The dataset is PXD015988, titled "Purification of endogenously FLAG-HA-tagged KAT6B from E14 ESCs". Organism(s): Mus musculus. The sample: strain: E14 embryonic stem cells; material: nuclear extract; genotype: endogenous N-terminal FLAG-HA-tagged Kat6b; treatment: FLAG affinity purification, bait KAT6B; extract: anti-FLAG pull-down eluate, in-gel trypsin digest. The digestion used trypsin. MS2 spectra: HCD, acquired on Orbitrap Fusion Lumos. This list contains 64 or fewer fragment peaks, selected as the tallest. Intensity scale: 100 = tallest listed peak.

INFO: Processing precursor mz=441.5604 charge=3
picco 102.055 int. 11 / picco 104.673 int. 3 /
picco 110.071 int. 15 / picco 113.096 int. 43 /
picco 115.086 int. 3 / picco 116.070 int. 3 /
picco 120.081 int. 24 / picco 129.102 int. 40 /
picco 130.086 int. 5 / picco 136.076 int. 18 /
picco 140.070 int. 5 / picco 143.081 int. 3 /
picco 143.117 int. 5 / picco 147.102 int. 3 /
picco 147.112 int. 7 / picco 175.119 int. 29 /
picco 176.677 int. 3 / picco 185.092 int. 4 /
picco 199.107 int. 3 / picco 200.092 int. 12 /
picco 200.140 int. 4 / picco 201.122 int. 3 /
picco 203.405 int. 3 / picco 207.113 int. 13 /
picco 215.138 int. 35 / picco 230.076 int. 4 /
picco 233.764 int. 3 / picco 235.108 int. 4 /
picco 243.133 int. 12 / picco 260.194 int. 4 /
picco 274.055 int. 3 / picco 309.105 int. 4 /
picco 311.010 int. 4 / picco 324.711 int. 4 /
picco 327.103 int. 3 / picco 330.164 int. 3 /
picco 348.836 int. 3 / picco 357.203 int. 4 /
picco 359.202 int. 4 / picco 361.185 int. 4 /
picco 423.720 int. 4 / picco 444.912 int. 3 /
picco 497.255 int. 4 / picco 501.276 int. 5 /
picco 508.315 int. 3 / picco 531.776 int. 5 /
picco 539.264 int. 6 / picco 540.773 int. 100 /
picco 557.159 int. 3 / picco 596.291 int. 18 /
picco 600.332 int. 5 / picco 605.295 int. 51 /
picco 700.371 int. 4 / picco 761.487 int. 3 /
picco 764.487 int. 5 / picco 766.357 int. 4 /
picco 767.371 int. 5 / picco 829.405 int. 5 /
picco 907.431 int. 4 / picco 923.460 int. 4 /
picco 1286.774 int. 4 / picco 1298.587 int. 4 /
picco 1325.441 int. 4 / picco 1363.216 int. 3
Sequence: LESFESLRGER (99%)
Mods: none
Chemical formula: C56H91N17O20
Theoretical neutral mass: 1321.6626 Da
Explained intensity: 54%
Bond coverage: 7 of 10
From protein: Rho guanine nucleotide exchange factor 2 (Arhgef2, Q60875)
Location: 644-654
Species: Mus musculus
Residues the ladder does not order: S6-R8, G9-E10
What each peak is: {"imm E": 102.055, "imm F": 120.081, "y1": 175.119, "internal SL": 201.122, "internal SF-CO": 207.113, "a2": 215.138, "internal SF": 235.108, "b2": 243.133, "b3": 330.164, "y6++": 359.202, "y3": 361.185, "y7++": 423.720, "y8++": 497.255, "y9++": 540.773, "y10-H2O++": 596.291, "y10++": 605.295, "y6-NH3": 700.371, "y7-NH3": 829.405}